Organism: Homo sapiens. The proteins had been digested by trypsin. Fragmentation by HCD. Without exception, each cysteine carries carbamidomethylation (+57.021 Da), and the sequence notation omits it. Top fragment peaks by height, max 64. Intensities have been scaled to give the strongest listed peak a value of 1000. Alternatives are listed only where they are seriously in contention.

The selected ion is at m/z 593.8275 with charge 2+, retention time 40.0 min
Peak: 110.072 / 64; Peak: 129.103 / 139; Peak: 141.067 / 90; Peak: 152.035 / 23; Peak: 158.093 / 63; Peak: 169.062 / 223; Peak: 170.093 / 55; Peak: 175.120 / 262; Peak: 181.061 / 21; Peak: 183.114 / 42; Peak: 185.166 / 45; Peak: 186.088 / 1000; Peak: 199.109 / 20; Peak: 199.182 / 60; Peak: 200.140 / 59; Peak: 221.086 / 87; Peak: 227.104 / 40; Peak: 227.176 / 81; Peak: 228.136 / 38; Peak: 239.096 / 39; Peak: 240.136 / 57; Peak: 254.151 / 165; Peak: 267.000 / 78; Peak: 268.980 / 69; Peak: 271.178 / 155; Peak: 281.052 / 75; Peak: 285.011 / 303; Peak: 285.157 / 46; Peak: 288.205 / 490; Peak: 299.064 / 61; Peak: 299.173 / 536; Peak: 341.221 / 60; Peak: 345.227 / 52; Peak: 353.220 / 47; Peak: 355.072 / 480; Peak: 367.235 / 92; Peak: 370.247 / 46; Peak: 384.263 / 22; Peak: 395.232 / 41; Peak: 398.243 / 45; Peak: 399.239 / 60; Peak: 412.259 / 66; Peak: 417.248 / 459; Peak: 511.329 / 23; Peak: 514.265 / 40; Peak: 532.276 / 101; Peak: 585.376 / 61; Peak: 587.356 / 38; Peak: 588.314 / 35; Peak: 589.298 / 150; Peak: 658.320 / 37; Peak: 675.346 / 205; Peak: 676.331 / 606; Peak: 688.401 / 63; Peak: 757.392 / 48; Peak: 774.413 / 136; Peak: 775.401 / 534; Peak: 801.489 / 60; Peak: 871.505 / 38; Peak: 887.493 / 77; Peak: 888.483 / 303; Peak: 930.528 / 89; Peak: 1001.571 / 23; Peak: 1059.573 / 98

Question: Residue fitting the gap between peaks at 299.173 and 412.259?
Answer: Subtraction gives 113.086, which matches the residue mass of leucine or isoleucine (L/I) (113.084).

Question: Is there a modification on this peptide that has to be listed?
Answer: Yes. Modification entry: deamidation on N8.

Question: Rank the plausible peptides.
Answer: ANILVSGN(+0.98)EIR - 99%

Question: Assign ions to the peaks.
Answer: {"y1": 175.120, "y2": 288.205, "y3": 417.248, "y4": 532.276, "y5": 589.298, "y6": 676.331, "y7": 775.401, "y8": 888.483, "y9": 1001.571, "b2": 186.088, "b3": 299.173, "b4": 412.259, "b5": 511.329, "y3-H2O": 399.239, "y4-H2O": 514.265, "y6-H2O": 658.320, "y7-H2O": 757.392, "b2-NH3": 169.062, "b4-NH3": 395.232, "a2": 158.093, "a3": 271.178, "a4": 384.263, "internal-IL-CO": 199.182, "internal-NI-CO": 200.140, "internal-IL": 227.176, "internal-NI": 228.136, "internal-NIL": 341.221}

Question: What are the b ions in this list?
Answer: b2, b3, b4 and b5.

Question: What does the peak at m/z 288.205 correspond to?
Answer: That peak, m/z 288.205, is y2: the last 2 residues (IR), charge 1+.

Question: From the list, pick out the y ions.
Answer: y1, y2, y3, y4, y5, y6, y7, y8 and y9.